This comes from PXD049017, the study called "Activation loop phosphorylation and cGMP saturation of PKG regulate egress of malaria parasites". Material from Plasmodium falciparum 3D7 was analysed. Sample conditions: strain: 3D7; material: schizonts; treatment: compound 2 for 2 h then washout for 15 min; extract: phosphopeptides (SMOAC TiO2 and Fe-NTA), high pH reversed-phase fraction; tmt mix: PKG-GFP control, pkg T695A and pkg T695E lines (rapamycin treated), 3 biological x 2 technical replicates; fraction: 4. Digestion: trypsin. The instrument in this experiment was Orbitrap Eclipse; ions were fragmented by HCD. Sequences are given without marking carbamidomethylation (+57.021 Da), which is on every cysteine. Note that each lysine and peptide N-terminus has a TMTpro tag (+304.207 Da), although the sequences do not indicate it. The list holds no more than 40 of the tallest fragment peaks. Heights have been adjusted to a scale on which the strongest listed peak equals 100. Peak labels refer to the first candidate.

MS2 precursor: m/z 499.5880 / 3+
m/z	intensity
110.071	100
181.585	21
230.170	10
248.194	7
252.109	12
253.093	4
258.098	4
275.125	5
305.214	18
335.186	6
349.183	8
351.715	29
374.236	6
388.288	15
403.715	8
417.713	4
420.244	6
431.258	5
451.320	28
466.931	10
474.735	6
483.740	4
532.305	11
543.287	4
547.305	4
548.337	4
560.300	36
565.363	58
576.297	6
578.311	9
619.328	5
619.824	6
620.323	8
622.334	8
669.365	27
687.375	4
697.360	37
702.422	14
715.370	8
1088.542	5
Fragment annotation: 451.320 y1+ +K, 565.363 y2+ +N, 702.422 y3+ +H, 351.715 y3++, 420.244 y4++ +H, 548.337 y2-NH3+, 431.258 b2-H3PO4+, 560.300 b3-H3PO4+, 697.360 b4-H3PO4+, 349.183 b4-H3PO4++, 417.713 b5-H3PO4++, 474.735 b6-H3PO4++, 466.931 precursor-H3PO4+++, 252.109 int HN, 275.125 int HH, 110.071 Imm-H, 305.214 intact tag
Putative IDs: {"S(ph)GEHHNK": "99%"}
Mods: phosphorylation on S1
Molecular formula: C48[13C]14H100N15[15N]4O21P
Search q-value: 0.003
From protein: Nuclear segregation protein (PF3D7_0617200, C6KT13)